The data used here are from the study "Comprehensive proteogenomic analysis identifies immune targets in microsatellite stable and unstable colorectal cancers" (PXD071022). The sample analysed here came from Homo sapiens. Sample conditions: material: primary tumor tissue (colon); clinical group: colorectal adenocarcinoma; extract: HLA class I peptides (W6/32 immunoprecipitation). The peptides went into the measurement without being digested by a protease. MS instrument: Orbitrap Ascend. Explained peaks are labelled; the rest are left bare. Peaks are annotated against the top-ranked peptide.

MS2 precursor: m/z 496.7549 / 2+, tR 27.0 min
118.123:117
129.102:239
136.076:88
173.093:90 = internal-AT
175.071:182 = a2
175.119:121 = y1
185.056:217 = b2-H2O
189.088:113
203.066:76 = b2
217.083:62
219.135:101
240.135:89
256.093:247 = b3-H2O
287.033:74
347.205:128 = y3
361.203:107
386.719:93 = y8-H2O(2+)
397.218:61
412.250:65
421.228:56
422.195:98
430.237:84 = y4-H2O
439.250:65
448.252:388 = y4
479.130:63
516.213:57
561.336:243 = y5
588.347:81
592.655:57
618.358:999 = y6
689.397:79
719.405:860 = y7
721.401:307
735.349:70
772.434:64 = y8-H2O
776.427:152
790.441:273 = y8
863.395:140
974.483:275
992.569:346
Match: DSATGLTATR, 0.99
PTMs: none; Calculated mass: 991.4934 Da; Mass error: +1.8 ppm; Matched intensity: 58%; Organism: Homo sapiens